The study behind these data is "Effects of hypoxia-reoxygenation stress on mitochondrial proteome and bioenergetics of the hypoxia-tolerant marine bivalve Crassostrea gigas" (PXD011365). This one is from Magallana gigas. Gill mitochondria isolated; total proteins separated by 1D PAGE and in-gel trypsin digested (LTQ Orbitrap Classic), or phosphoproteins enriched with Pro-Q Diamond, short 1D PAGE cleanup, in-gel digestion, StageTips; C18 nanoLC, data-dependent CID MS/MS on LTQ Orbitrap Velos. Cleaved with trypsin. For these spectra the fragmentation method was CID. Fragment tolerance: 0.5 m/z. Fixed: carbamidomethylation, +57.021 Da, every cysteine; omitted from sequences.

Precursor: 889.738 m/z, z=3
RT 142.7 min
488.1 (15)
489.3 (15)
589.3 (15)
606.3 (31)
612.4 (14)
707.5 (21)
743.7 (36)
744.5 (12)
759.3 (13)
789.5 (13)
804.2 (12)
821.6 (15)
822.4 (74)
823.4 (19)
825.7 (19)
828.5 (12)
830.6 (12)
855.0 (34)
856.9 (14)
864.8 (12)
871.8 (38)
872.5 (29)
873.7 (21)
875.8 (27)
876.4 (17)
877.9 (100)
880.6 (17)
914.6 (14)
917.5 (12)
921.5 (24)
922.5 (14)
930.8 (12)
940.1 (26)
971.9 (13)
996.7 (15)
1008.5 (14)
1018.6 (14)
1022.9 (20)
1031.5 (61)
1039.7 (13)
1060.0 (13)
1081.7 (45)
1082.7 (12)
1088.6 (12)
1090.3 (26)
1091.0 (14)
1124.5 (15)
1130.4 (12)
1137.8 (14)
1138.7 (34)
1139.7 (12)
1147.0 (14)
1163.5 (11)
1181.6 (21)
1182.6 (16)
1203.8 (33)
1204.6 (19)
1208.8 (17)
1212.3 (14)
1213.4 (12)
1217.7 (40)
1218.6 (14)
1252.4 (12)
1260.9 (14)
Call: NEMLTSLQTYFTDDSVDTGSEVSK [99%]
Modified residues: none; Molecular formula: C112H175N27O46S; Matched intensity: 46%; Bond coverage: 14 of 23; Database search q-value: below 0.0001
What each peak is: y_6 (606.3), y_7 (707.5), y_8 (822.4), y_9 (921.5), y_10 (1008.5), y_14++ (743.7), y_15++ (825.7), y_17++ (940.1), y_18++ (996.7), y_21++ (1147.0), b_5 (589.3), b_7 (789.5), b_8 (917.5), b_9 (1018.6), b_10 (1181.6), b_14++ (830.6), b_18++ (1031.5), b_19++ (1060.0), b_22++ (1217.7), y_20-H2O++ (1081.7), y_22-H2O++ (1203.8), b_14-H2O++ (821.6), b_16-H2O++ (914.6), y_8 13C (823.4), y_9 13C (922.5), b_10 13C (1182.6)